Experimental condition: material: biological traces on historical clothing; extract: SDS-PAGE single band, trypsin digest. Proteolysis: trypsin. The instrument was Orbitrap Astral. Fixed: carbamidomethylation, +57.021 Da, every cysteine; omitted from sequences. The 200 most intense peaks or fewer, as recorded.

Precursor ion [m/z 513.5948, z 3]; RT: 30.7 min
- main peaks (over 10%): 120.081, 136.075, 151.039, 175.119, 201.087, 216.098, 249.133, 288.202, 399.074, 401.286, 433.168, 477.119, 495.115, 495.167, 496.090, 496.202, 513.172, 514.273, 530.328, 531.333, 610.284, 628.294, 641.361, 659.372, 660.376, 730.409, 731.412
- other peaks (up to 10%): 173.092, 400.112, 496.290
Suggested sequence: TNSLETYAEEIIR 0.99
Elemental formula: C66H107N17O25 | Matched intensity: 52% | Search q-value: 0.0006 | Precursor neutral mass: 1537.763 Da | Stretches of unproven order: T1-N2, S3-Y7
Marked peaks:
175.119,y1
288.202,y2
401.286,y3
530.328,y4
659.372,y5
730.409,y6
216.098,b2
641.361,y5-H2O
628.294,b6-H2O
173.092,int(AE-CO)
201.087,int(AE)
136.075,immonium Y
531.333,y4 iso1
660.376,y5 iso1
731.412,y6 iso1